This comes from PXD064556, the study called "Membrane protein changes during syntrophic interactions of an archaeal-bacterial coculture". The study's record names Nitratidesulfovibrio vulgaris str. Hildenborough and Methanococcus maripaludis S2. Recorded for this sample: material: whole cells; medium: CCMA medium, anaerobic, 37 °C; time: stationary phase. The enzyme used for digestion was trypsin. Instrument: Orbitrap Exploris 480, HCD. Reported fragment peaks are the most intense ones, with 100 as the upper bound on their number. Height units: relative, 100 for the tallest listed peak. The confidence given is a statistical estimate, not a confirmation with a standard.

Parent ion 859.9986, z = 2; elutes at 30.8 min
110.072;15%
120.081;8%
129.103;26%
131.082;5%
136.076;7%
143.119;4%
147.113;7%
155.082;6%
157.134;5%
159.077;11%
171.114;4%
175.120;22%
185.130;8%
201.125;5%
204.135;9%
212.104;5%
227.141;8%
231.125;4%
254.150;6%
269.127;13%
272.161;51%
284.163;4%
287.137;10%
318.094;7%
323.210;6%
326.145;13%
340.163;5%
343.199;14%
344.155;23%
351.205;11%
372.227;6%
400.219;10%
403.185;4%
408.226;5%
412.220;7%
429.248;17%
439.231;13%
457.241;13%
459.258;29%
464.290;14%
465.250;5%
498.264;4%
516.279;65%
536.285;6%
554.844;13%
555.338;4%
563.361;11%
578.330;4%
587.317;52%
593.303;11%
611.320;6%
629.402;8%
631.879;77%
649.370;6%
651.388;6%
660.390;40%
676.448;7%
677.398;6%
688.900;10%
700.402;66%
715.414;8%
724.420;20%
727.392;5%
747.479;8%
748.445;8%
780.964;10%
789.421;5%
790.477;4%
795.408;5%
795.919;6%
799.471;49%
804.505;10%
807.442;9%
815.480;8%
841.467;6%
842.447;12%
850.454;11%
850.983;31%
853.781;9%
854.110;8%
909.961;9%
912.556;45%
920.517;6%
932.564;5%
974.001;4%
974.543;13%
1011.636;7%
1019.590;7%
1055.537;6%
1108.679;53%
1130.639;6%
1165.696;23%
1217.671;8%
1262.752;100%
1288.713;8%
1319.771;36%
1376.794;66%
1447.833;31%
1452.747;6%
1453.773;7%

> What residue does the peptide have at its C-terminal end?
K (lysine).

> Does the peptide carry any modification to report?
No.

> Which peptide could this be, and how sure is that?
SAIAGGPGPVLVLAGPGTGK, probability 0.99

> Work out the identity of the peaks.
{"147.11": "y1", "204.14": "y2", "459.26": "y5", "516.28": "y6", "587.32": "y7", "700.40": "y8", "799.47": "y9", "912.56": "y10", "1108.68": "y12", "554.84": "y12^2+", "1165.70": "y13", "1262.75": "y14", "631.88": "y14^2+", "1319.77": "y15", "660.39": "y15^2+", "1376.79": "y16", "688.90": "y16^2+", "1447.83": "y17", "724.42": "y17^2+", "780.96": "y18^2+", "159.08": "b2", "272.16": "b3", "343.20": "b4", "400.22": "b5", "457.24": "b6", "611.32": "b8", "807.44": "b10", "920.52": "b11", "1019.59": "b12", "129.10": "y1-H2O", "498.26": "y6-H2O", "651.39": "y15-H2O^2+", "715.41": "y17-H2O^2+", "254.15": "b3-H2O", "439.23": "b6-H2O", "536.29": "b7-H2O", "593.30": "b8-H2O", "789.42": "b10-H2O", "131.08": "a2", "372.23": "a5", "429.25": "a6", "850.98": "precursor-H2O^2+", "155.08": "int(GP)", "157.13": "int(AI-CO)", "185.13": "int(AI)", "212.10": "int(GGP)", "269.13": "int(GGPG)", "351.21": "int(PGPV)", "464.29": "int(PGPVL)", "563.36": "int(PGPVLV)"}

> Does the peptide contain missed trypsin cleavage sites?
None.